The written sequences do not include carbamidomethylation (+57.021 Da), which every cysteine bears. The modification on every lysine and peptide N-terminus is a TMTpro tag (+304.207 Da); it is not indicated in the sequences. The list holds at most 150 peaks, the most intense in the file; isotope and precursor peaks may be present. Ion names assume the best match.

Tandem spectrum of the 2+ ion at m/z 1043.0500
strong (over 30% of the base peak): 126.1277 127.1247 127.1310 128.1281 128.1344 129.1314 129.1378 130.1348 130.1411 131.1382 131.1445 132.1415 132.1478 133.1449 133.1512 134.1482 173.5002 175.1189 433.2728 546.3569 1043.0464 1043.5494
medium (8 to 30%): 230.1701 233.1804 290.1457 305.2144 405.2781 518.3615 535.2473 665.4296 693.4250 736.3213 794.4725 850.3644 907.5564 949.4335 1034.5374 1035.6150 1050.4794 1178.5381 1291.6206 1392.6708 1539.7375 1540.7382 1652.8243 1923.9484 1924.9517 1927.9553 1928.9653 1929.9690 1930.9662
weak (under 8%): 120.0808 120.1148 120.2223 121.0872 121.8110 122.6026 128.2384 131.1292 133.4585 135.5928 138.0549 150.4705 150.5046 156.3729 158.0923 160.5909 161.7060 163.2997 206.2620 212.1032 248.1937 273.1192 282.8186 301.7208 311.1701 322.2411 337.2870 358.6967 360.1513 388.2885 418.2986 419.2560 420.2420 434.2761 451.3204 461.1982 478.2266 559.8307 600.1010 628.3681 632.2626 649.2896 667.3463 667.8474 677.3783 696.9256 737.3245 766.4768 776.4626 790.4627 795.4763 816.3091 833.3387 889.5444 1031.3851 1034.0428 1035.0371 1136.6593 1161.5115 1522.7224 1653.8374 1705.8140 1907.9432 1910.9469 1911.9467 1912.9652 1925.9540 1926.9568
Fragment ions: 175.1189 [y1 +R]; 290.1457 [y2 +D]; 478.2266 [y4 +TS]; 535.2473 [y5 +G]; 649.2896 [y6 +N]; 736.3213 [y7 +S]; 850.3644 [y8 +N]; 949.4335 [y9 +V]; 1050.4794 [y10 +T]; 1178.5381 [y11 +Q]; 1291.6206 [y12 +L]; 1392.6708 [y13 +T]; 1539.7375 [y14 +F]; 1652.8243 [y15 +L]; 433.2728 [b1 +Q]; 546.3569 [b2 +L]; 693.4250 [b3 +F]; 794.4725 [b4 +T]; 907.5564 [b5 +L]; 1035.6150 [b6 +Q]; 1136.6593 [b7 +T]; 158.0923 [y1-NH3]; 273.1192 [y2-NH3]; 360.1513 [y3-NH3]; 461.1982 [y4-NH3]; 632.2626 [y6-NH3]; 833.3387 [y8-NH3]; 1161.5115 [y11-NH3]; 1522.7224 [y14-NH3]; 776.4626 [b4-H2O]; 889.5444 [b5-H2O]; 405.2781 [a1]; 518.3615 [a2]; 665.4296 [a3]; 766.4768 [a4]; 1034.0428 [parent-H2O^2]; 1034.5374 [parent-NH3^2]; 1043.0464 [parent^2]; 120.0808 [imm. F]; 305.2144 [tag ion]; 126.1277 [tag reporter]; 127.1247 [tag reporter]; 127.1310 [tag reporter]; 128.1281 [tag reporter]; 128.1344 [tag reporter]; 129.1314 [tag reporter]; 129.1378 [tag reporter]; 130.1348 [tag reporter]; 130.1411 [tag reporter]; 131.1382 [tag reporter]; 131.1445 [tag reporter]; 132.1415 [tag reporter]; 132.1478 [tag reporter]; 133.1449 [tag reporter]; 133.1512 [tag reporter]; 134.1482 [tag reporter]; 434.2761 [b1 13C]; 737.3245 [y7 13C]; 795.4763 [b4 13C]; 1035.0371 [parent-NH3^2 13C]; 1043.5494 [parent^2 13C]; 1540.7382 [y14 13C]; 1653.8374 [y15 13C]
Ranking:
1) QLFTLQTVNSNGTSDR: 0.99
Modifications: only the fixed ones | Molecular formula: C82[13C]7H146N24[15N]2O31 | Monoisotopic mass: 2084.0823 Da | Error: +1.5 ppm | Bonds covered: 14 of 15 | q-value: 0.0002 | Protein's organism: Rattus norvegicus | Observed mass: 2084.085 Da | Stretches of unproven order: T13-S14

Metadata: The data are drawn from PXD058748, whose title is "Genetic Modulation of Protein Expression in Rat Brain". The biological source of the sample is Rattus norvegicus. Experimental condition: material: whole brain. The protease used was trypsin. MS2 spectra: HCD, acquired on Orbitrap Fusion.